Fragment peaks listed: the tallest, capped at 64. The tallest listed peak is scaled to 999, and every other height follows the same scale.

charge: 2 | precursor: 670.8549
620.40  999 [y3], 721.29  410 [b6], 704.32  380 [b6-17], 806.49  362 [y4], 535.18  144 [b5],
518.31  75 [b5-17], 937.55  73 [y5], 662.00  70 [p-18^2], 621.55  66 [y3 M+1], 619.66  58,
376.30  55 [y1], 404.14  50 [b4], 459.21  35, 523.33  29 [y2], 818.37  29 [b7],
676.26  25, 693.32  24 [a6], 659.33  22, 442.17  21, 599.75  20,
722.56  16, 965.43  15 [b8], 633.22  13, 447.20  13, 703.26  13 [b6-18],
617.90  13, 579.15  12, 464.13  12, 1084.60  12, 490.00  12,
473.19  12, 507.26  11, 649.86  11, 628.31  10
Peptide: AANFMWPFK[TMT6plex] (confidence 99%)
Modifications: a TMT 6/10/11-plex tag on K9 | Formula: C63[13C]4H94N13[15N]O13S | Monoisotopic mass: 1339.6950 Da | Precursor mass error: +0.2 ppm | Backbone bonds with an ion: 5 of 8 | Observed mass: 1339.695 Da | Order not fixed by the main ion series: A1-F4

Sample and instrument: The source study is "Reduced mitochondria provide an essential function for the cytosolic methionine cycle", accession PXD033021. Sample origin: Paratrimastix pyriformis. Recorded for this sample: material: cells; tmt channels: differential centrifugation subcellular fractions (LOPIT). The proteins were cleaved with trypsin. Instrument: Orbitrap Fusion, CID. Fragment tolerance: 0.5 m/z.